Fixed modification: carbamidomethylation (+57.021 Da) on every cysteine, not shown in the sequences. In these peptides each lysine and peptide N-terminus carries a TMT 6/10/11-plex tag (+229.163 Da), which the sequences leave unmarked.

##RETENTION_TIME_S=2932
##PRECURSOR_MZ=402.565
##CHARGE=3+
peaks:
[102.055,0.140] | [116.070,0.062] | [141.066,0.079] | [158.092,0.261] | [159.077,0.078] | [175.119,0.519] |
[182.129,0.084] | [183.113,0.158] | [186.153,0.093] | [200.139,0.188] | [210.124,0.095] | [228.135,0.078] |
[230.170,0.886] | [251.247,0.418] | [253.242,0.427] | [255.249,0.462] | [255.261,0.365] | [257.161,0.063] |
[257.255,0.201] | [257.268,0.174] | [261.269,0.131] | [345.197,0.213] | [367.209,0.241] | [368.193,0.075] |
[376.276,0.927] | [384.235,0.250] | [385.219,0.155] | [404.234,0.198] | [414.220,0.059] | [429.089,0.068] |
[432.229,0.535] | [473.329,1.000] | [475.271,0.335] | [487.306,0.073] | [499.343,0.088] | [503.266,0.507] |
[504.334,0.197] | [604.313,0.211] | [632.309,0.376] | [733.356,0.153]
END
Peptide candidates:
1. DSAETPK (0.99)
Calculated monoisotopic mass: 1204.6705 Da | Share of listed intensity explained: 54% | Bond coverage: 6 of 6 | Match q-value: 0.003 | Residues whose order the peaks leave open: none
Interpreted peaks: 473.329 y2 | 376.276 y1 | 230.170 intact tag | 432.229 b2 | 503.266 b3 | 632.309 b4 | 475.271 a3 | 345.197 b1 | 604.313 a4 | 404.234 a2 | 733.356 b5 | 102.055 imm(E) | 141.066 int(SA-H2O) | 159.077 int(SA) | 414.220 b2-H2O

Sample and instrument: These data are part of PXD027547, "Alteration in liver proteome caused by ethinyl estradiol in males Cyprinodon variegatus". Sample: Cyprinodon variegatus. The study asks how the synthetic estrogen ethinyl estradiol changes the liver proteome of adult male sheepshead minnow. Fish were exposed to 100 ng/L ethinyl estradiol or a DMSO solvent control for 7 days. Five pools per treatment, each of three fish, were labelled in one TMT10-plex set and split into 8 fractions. The sample: run type: fraction series; material: liver; sex: male; TMT mix: 5 ethinyl estradiol 100 ng/L pools and 5 solvent control (DMSO) pools; time: 7 days exposure. Enzymatic digestion was performed using trypsin. The mass spectrometer used for acquisition was LTQ Orbitrap Elite.